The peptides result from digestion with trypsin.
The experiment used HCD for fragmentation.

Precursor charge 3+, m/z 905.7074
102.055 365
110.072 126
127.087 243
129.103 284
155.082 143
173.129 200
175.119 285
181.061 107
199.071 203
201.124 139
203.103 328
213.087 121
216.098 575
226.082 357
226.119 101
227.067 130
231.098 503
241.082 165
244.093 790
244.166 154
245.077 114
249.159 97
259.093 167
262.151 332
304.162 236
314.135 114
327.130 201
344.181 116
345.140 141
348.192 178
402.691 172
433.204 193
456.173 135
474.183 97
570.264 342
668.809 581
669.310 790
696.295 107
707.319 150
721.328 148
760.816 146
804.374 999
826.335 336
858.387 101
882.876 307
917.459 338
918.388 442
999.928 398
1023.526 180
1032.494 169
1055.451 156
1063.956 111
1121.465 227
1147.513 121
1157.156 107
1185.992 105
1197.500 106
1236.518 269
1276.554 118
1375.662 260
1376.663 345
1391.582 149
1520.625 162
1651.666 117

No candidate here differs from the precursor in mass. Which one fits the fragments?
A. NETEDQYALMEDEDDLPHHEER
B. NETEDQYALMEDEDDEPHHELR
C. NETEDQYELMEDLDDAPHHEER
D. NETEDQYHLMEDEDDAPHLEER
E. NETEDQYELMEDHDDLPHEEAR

The answer is A. Compare the matched b and y ions: 26 for A, 21 for B, 16 for C, 12 for D and 10 for E.

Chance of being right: 99%
Peak assignments:
102.055 → immonium E
110.072 → immonium H
175.119 → y1
203.103 → internal-ET-CO
213.087 → internal-ET-H2O
216.098 → a2
226.082 → b2-H2O
227.067 → b2-NH3
231.098 → internal-ET
241.082 → internal-EE-H2O
244.093 → b2
245.077 → internal-ED
259.093 → internal-EE
304.162 → y2
327.130 → b3-H2O
345.140 → b3
348.192 → internal-YAL
402.691 → y6++
433.204 → y3
456.173 → b4-H2O
474.183 → b4
570.264 → y4
696.295 → y11++
707.319 → y5
760.816 → y12++
804.374 → y6
826.335 → y13++
882.876 → y14++
917.459 → y7
999.928 → y16++
1032.494 → y8
1055.451 → y17-NH3++
1063.956 → y17++
1121.465 → y18++
1147.513 → y9
1185.992 → y19++
1236.518 → y20++
1276.554 → y10
1391.582 → y11
1520.625 → y12
1651.666 → y13